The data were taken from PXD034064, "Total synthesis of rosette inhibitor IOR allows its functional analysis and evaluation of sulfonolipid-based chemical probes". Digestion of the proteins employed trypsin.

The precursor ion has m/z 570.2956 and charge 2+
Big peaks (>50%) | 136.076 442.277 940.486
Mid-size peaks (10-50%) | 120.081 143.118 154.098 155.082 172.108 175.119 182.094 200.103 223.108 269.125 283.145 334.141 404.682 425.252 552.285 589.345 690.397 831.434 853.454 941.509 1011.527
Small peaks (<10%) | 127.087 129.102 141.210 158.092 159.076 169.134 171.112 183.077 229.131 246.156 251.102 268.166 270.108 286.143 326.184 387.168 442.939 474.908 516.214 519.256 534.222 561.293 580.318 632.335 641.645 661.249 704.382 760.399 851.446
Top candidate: QASYTFPVAR - very strong, 99%
PTMs: none; Chemical formula: C52H78N14O15; Calculated monoisotopic mass: 1138.5771 Da; Matched intensity: 71%; Bond coverage: 8 of 9; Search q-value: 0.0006; Protein: RCR-type E3 ubiquitin transferase (PTSG_11546, F2TVK2); Protein's organism: Salpingoeca rosetta; Stretches of unproven order: P7-V8
Ion assignments: 175.119 y1; 246.156 y2; 442.277 y4; 589.345 y5; 690.397 y6; 853.454 y7; 940.486 y8; 1011.527 y9; 200.103 b2; 158.092 y1-NH3; 229.131 y2-NH3; 425.252 y4-NH3; 182.094 b2-H2O; 183.077 b2-NH3; 269.125 b3-H2O; 270.108 b3-NH3; 534.222 b5-NH3; 172.108 a2; 561.293 p-H2O^2; 143.118 internal VA-CO; 159.076 internal AS; 171.112 internal VA; 223.108 internal SY-CO; 251.102 internal SY; 268.166 internal PVA; 120.081 imm F; 136.076 imm Y